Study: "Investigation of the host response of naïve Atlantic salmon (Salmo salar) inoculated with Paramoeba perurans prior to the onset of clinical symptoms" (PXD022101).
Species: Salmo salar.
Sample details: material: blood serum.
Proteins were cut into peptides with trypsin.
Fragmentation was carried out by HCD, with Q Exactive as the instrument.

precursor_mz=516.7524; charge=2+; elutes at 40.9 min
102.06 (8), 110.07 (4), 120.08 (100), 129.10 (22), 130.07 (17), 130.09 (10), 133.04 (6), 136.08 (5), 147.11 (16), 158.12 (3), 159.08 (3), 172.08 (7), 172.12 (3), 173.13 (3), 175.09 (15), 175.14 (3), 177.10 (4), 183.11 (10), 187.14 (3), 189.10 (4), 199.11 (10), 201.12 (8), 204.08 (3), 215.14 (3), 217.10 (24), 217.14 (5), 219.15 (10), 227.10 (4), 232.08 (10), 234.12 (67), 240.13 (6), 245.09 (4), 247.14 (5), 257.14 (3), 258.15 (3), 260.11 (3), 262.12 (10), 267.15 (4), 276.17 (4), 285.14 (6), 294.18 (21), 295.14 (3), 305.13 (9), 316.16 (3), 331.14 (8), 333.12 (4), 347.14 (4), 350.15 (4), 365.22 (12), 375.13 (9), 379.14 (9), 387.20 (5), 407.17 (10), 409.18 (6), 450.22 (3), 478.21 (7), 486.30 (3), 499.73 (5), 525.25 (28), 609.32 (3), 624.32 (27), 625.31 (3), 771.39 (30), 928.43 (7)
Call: NFFVC[Carbamidomethyl]AFK
Probability correct: 0.99
Runners-up: nothing close
Modifications: carbamidomethylation on C5
Molecular formula: C50H69N11O11S
Explained intensity: 66%
Cleavages seen: 6 of 7
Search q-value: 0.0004
Protein: Lectin (LOC106597314, A0A1S3QVR5)
Residues: 167-174
Taxon: Salmo salar
Observed mass: 1031.490 Da
Order taken from the database: N1-F2
Peak labels:
- immonium F, 120.08
- y1-18, 129.10
- y1-17, 130.09
- immonium C(cam), 133.04
- y1, 147.11
- int C[Carbamidomethyl]A-28, 204.08
- int FV-28, 219.15
- int C[Carbamidomethyl]A, 232.08
- a2, 234.12
- b2-17, 245.09
- int FV, 247.14
- int VC[Carbamidomethyl], 260.11
- b2, 262.12
- int FF-28, 267.15
- y2-18, 276.17
- y2, 294.18
- int FF, 295.14
- int VC[Carbamidomethyl]A, 331.14
- y3, 365.22
- int C[Carbamidomethyl]AF, 379.14
- int FVC[Carbamidomethyl], 407.17
- b3, 409.18
- int FVC[Carbamidomethyl]A, 478.21
- y4, 525.25
- y5, 624.32
- y6, 771.39